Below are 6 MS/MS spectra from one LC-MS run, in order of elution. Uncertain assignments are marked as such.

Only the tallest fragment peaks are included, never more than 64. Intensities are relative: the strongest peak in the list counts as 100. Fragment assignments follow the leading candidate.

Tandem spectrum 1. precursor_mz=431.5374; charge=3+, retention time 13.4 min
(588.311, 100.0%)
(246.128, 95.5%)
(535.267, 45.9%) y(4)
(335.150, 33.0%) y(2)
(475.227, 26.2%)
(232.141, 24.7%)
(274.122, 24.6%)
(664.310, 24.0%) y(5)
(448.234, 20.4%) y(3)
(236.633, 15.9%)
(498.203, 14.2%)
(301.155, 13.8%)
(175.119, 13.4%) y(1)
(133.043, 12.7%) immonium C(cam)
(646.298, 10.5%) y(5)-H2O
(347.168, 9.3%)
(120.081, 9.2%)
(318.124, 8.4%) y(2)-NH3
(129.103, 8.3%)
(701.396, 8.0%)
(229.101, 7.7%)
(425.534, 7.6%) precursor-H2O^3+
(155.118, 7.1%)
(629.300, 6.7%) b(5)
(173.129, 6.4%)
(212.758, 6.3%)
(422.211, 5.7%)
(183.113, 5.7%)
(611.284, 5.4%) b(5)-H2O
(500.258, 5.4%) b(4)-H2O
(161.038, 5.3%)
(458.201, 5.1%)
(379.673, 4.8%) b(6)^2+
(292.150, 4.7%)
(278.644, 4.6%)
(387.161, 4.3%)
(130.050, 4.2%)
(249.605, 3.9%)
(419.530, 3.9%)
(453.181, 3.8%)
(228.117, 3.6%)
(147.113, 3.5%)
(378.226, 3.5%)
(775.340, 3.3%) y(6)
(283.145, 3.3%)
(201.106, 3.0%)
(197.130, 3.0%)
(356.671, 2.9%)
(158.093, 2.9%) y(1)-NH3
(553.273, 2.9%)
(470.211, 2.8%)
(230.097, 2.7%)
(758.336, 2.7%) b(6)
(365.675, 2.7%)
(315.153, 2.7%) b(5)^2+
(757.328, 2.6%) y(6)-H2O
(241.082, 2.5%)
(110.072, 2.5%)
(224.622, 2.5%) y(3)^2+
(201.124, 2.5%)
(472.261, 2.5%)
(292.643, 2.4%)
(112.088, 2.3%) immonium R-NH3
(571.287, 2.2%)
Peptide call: M(ox)KELE(-h2o)ESIC(cam)R
Probability: 0.55
Runners-up: M(ox)KE(-h2o)LEESIC(cam)R - 0.30
Precursor neutral mass: 1291.590 Da

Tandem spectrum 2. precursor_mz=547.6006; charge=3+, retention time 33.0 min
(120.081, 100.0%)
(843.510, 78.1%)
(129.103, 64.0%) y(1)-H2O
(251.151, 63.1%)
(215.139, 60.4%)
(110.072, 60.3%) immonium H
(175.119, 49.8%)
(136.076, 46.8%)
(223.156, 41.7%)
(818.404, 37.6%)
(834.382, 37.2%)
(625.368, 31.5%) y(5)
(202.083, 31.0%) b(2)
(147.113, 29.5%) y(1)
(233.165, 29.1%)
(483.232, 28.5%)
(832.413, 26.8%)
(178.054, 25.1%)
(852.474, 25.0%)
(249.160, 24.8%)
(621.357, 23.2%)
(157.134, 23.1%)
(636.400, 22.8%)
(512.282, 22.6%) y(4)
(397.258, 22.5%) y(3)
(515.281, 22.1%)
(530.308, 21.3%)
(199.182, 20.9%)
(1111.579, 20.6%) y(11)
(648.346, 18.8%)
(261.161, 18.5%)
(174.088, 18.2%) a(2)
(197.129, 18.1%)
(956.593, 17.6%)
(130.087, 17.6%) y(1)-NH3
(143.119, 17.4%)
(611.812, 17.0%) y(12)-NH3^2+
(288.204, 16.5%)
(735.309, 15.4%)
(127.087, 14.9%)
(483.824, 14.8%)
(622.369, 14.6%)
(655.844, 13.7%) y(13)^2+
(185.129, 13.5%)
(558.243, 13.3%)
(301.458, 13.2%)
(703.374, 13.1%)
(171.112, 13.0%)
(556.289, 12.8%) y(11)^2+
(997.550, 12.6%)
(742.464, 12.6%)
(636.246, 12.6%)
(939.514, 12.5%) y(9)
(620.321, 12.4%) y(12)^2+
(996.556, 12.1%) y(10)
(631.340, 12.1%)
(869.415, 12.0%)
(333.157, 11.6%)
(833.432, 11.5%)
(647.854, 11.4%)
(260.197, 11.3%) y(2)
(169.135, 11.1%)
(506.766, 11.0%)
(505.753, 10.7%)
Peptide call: NSEAQN(deam)GSGGILDHIK
Probability: 0.98
Runners-up: n/a
Modified residues: deamidation on N6 | Theoretical neutral mass: 1639.7802 Da | Bond coverage: 11 of 15 | Precursor neutral mass: 1639.780 Da

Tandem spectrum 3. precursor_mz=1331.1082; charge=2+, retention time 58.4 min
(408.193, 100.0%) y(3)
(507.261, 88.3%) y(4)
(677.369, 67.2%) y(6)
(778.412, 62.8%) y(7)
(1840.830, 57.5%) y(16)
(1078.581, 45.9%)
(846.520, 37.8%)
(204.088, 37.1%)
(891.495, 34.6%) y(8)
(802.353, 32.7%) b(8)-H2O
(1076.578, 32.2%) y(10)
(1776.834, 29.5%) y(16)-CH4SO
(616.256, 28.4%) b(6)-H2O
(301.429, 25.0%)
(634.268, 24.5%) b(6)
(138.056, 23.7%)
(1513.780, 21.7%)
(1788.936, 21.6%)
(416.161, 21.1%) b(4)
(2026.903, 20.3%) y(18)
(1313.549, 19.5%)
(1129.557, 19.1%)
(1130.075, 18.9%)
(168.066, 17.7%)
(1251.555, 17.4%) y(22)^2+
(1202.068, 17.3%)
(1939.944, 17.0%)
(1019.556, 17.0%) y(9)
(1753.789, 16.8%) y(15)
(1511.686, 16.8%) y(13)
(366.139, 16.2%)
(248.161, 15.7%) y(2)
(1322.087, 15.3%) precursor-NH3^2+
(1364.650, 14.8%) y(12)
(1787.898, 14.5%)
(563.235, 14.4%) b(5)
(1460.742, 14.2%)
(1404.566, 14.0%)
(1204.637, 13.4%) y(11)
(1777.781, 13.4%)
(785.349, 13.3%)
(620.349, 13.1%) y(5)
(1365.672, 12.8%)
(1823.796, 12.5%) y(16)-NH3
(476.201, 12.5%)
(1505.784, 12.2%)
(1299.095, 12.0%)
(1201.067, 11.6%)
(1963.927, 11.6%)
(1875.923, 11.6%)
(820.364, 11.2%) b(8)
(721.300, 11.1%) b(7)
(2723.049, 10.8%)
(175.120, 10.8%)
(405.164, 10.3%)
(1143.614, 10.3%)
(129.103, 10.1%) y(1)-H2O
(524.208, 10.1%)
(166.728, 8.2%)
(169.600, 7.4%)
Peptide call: TGPC(cam)FASVSNQM(ox)C(cam)QGQLTGIVC(cam)TK isolated at M+1
Probability: 0.99
Runners-up: n/a
Modified residues: carbamidomethylation on C4, oxidation on M12, carbamidomethylation on C13 and carbamidomethylation on C22 | Theoretical neutral mass: 2659.1863 Da | Bond coverage: 19 of 23 | Precursor neutral mass: 2660.202 Da (M+1 peak)

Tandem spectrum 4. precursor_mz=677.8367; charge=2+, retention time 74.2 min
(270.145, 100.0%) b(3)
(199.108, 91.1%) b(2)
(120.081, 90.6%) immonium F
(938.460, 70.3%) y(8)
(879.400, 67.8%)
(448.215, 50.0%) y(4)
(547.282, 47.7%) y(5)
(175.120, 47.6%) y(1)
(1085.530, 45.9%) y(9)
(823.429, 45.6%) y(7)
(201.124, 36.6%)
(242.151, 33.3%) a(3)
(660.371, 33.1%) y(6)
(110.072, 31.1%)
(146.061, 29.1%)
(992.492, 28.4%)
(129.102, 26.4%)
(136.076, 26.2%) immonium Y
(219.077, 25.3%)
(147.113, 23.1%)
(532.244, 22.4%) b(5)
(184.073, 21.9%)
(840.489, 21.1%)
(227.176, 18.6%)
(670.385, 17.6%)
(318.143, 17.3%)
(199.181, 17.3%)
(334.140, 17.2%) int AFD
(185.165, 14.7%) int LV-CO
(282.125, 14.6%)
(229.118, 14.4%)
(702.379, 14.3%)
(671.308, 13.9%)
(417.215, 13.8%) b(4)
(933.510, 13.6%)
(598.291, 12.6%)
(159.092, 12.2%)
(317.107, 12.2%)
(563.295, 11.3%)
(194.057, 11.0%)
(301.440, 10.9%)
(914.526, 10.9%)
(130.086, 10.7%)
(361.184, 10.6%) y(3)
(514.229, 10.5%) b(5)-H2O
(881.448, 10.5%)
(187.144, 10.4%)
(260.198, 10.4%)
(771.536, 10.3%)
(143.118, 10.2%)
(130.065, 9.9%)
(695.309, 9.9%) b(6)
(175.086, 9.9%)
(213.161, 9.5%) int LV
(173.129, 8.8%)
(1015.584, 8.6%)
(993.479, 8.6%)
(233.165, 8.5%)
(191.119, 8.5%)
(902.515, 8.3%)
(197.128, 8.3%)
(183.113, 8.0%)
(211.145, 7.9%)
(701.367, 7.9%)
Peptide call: (fo)-VAAFDYLVSADR
Probability: 0.85
Runners-up: n/a
Modified residues: formylation on the N-terminus | Theoretical neutral mass: 1353.6565 Da | Bond coverage: 9 of 11 | Precursor neutral mass: 1353.659 Da

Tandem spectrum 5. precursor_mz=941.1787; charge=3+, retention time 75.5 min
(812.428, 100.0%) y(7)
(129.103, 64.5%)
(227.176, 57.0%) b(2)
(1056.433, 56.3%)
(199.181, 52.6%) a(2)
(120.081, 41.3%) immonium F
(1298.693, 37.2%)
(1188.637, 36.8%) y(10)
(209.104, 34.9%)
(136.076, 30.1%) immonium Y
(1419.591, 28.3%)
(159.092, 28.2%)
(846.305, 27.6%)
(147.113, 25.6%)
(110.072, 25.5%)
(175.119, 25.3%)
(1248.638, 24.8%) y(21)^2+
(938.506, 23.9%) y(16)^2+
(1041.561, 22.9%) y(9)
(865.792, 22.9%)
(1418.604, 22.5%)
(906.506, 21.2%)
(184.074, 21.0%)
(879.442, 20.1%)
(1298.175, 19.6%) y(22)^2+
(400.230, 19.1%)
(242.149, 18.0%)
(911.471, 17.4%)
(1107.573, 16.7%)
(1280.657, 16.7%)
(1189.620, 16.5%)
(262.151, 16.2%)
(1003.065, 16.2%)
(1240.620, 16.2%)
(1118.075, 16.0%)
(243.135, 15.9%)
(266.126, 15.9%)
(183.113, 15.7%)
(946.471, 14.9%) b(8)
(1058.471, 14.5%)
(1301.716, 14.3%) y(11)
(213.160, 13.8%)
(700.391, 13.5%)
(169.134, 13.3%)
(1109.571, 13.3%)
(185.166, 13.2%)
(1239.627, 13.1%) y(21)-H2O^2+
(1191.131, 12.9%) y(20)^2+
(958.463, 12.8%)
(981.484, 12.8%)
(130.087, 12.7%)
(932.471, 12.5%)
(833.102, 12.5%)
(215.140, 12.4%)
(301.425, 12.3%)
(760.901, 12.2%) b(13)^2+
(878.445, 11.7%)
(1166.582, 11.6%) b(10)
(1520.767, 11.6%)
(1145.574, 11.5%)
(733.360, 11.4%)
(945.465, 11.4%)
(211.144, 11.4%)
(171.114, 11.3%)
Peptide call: ILVDFDDKGYLLQIFTKPVQDRPT
Probability: 0.90
Runners-up: n/a
Modified residues: none | Theoretical neutral mass: 2820.5062 Da | Bond coverage: 9 of 23 | Precursor neutral mass: 2820.514 Da | Termini: one end was not made by the enzyme

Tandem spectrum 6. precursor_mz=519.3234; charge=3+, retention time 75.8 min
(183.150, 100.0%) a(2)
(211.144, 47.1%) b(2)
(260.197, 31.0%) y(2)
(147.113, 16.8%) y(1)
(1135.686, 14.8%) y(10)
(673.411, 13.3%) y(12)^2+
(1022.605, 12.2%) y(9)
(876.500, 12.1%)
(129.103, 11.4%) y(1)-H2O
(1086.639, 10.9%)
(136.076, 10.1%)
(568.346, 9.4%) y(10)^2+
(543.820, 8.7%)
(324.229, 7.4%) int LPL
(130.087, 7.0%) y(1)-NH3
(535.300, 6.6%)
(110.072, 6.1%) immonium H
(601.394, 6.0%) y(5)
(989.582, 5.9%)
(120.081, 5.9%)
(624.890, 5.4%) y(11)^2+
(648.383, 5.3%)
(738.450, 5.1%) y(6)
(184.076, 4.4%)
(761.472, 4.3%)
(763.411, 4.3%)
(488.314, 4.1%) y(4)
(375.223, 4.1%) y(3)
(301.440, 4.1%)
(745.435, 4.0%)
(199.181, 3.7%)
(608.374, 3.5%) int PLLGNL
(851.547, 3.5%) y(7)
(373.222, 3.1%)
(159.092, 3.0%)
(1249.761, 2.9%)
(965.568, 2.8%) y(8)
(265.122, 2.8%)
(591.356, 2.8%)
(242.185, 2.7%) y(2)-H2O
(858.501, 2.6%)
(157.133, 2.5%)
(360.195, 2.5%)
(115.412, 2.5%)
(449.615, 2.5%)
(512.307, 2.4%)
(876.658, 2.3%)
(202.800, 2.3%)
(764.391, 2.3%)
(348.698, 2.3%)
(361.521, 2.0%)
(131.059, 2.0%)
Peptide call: PLPLLGNLHILDLK
Probability: 0.99
Runners-up: n/a
Modified residues: none | Theoretical neutral mass: 1554.9497 Da | Bond coverage: 12 of 13 | Precursor neutral mass: 1554.948 Da

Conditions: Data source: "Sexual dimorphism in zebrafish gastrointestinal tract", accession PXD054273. Organism(s): Danio rerio. Sample conditions: material: gastrointestinal tract. Proteolysis: trypsin. Acquired on Q Exactive HF with HCD.